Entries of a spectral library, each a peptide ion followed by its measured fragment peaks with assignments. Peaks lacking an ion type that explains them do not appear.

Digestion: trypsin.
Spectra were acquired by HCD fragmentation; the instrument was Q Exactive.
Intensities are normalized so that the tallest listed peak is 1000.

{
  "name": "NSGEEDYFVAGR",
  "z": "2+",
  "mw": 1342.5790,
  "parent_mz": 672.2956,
  "MZ": [102.055, 120.081, 136.076, 174.087, 175.119, 202.082, 232.140, 303.177, 402.246, 549.314, 712.378, 827.404, 956.444, 1085.482, 1142.511],
  "height": [132, 197, 1000, 376, 554, 465, 201, 384, 261, 359, 327, 351, 390, 150, 378],
  "ann": ["Imm-E", "Imm-F", "Imm-Y", "a2", "y1", "b2", "y2", "y3", "y4", "y5", "y6", "y7", "y8", "y9", "y10"]
}
Probability: 0.99

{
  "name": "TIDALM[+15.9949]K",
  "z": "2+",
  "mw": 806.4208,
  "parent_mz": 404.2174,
  "MZ": [74.061, 84.081, 86.097, 129.103, 130.086, 147.113, 157.133, 185.129, 187.071, 187.144, 215.139, 230.149, 294.147, 300.155, 343.232, 407.233, 414.272, 447.190, 478.268, 529.297, 593.296],
  "height": [94, 23, 413, 45, 19, 27, 46, 68, 12, 1000, 117, 52, 100, 64, 12, 33, 30, 18, 42, 212, 224],
  "ann": ["a1", "Imm-K-NH3", "Imm-L/I", "y1-H2O", "y1-NH3", "y1", "internal-AL-CO", "internal-AL", "internal-DA", "a2", "b2", "y2-CH4SO", "y2", "internal-IDA", "y3-CH4SO", "y3", "y4-CH4SO", "internal-DALM[+15.9949]", "y4", "y5-CH4SO", "y5"]
}
Probability: 0.99